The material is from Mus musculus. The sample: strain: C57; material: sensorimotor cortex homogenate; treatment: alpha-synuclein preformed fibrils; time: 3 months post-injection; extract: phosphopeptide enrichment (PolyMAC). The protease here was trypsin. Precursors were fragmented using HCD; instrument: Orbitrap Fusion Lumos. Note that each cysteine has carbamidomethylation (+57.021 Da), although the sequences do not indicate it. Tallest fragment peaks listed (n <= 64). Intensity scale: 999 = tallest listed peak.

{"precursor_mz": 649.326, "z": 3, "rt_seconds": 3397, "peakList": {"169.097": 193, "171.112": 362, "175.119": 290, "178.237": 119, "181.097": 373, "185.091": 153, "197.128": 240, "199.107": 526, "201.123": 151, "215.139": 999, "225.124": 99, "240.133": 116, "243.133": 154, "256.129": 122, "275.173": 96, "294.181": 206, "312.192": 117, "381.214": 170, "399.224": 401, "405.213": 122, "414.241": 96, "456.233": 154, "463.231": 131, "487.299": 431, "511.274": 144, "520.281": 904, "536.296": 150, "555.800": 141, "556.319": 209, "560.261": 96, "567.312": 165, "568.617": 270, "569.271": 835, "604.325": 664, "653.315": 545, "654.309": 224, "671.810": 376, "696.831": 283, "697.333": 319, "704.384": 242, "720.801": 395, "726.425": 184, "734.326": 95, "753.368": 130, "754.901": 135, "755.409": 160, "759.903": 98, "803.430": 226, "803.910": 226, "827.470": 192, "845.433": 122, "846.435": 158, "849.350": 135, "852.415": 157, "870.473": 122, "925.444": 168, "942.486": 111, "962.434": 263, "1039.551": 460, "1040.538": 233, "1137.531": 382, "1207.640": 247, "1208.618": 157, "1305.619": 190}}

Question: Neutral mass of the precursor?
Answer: Neutral mass: 1944.956 Da; formula: (m/z − 1.00728) × 3.

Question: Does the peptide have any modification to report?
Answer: Yes. To be listed: phosphorylation on S14.

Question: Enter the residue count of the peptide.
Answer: It has 18 residues.

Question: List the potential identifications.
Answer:
* ELPTLSPAPDTGLS[Phospho]PSKR | 99%

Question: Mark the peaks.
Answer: 169.097 (PA internal), 171.112 (GL internal), 175.119 (y1), 181.097 (PT-H2O internal), 185.091 (SP internal), 199.107 (PT internal), 201.123 (LS internal), 215.139 (a2), 225.124 (b2-H2O), 243.133 (b2), 256.129 (SPA internal), 312.192 (a3), 399.224 (PTLS internal), 414.241 (y8-H3PO4^2), 463.231 (y8^2), 487.299 (y4), 520.281 (y10-H3PO4^2), 555.800 (y11-H3PO4^2), 556.319 (y5-H3PO4), 560.261 (y10-H2O^2), 567.312 (PTLSPA internal), 568.617 (y16^3), 569.271 (y10^2), 604.325 (y12-H3PO4^2), 653.315 (y12^2), 654.309 (y5), 696.831 (y13^2), 697.333 (y13^2+i), 704.384 (y14-H3PO4^2), 726.425 (y7-H3PO4), 753.368 (y14^2), 754.901 (y15-H3PO4^2), 755.409 (y15-H3PO4^2+i), 803.430 (y16-H3PO4^2), 803.910 (y15^2), 827.470 (y8-H3PO4), 852.415 (y16^2), 925.444 (y8), 942.486 (y9-H3PO4), 1039.551 (y10-H3PO4), 1137.531 (y10), 1207.640 (y12-H3PO4), 1305.619 (y12)